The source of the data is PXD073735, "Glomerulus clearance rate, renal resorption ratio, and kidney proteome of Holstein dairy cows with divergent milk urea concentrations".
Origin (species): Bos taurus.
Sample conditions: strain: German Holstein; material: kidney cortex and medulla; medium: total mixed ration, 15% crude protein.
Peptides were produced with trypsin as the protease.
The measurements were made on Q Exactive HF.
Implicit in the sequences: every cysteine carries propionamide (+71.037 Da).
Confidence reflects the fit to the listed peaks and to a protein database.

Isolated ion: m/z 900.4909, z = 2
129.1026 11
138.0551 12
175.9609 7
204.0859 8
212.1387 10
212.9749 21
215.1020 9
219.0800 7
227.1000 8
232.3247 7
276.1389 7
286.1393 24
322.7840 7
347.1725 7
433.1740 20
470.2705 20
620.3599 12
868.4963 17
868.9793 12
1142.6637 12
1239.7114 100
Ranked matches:
1. DVAM[+15.9949]KPPSVYLLPPTR (fairly high)
Modified residues: oxidation on M4; Precursor mass error: +1.2 ppm; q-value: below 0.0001; Observed mass: 1798.967 Da
Fragment ions:
470.2705 → y4
1142.6637 → y10
1239.7114 → y11
620.3599 → y11²⁺
215.1020 → b2
286.1393 → b3
433.1740 → b4
219.0800 → int AM[+15.9949]
276.1389 → int M[+15.9949]K
347.1725 → int AM[+15.9949]K